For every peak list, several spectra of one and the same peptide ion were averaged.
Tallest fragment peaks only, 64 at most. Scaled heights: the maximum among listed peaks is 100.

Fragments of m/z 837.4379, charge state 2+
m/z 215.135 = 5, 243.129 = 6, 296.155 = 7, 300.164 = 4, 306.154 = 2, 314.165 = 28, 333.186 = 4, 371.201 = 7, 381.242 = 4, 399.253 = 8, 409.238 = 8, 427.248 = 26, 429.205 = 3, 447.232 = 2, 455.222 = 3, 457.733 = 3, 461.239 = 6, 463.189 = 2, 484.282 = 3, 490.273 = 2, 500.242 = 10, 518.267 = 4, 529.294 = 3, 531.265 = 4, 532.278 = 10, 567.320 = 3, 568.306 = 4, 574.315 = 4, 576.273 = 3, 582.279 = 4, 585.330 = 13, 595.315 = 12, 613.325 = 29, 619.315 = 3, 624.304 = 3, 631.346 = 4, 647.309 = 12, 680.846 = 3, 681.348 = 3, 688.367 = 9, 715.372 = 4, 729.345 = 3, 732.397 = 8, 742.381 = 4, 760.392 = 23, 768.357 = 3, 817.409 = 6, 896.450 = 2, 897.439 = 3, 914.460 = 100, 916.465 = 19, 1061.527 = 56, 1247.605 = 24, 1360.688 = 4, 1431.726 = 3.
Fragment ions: [(333.186, "y2"), (461.239, "y3"), (532.278, "y4"), (631.346, "y5"), (688.367, "y6"), (817.409, "y7"), (914.460, "y8"), (457.733, "y8++"), (1061.527, "y9"), (531.265, "y9++"), (1247.605, "y10"), (624.304, "y10++"), (1360.688, "y11"), (680.846, "y11++"), (1431.726, "y12"), (243.129, "b2"), (314.165, "b3"), (427.248, "b4"), (613.325, "b5"), (760.392, "b6"), (896.450, "y8-H2O"), (897.439, "y8-NH3"), (296.155, "b3-H2O"), (409.238, "b4-H2O"), (595.315, "b5-H2O"), (742.381, "b6-H2O"), (215.135, "a2"), (399.253, "a4"), (585.330, "a5"), (732.397, "a6"), (300.164, "int(LW)"), (371.201, "int(ALW)"), (447.232, "int(LWF)"), (484.282, "int(IALW)"), (518.267, "int(ALWF)"), (582.279, "int(PEGVAQ)"), (681.348, "y11++ isotope")]
Candidates, best first:
  EIALWFPEGVAQWK (prob. 0.99)
Modified residues: none | Chemical formula: C82H116N18O20 | Explained intensity: 84% | Residues the ladder does not order: E1-I2, W13-K14

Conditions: The sample was obtained from Zea mays. The method of fragmentation was CID.